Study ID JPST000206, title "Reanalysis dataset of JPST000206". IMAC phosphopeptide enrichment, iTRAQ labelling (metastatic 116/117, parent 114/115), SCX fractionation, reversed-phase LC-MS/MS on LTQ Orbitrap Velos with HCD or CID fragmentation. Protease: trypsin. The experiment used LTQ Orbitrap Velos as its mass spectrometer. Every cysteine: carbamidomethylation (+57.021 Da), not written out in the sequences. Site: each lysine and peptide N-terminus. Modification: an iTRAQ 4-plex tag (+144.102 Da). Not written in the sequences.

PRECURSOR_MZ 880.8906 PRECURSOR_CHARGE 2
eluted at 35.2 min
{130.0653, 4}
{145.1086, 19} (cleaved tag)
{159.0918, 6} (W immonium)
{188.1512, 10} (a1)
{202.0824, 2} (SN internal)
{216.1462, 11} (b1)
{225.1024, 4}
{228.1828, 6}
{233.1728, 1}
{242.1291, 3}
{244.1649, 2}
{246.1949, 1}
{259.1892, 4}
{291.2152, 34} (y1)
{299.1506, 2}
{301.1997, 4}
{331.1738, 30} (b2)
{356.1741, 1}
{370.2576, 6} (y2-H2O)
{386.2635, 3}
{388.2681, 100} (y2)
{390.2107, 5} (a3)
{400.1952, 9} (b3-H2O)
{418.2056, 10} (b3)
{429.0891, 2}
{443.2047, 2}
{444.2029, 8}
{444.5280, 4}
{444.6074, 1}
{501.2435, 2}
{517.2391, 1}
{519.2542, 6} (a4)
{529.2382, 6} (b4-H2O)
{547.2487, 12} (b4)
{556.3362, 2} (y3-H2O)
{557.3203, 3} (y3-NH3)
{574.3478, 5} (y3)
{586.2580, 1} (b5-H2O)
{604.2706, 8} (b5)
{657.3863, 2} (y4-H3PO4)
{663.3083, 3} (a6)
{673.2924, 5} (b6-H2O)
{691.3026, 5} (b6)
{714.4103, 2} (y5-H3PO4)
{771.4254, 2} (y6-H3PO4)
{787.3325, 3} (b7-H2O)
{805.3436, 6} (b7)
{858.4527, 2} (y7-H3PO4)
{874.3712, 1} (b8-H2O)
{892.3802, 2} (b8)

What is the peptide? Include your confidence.
#1 ADSEGSNSGGT[Phospho]WPK 0.98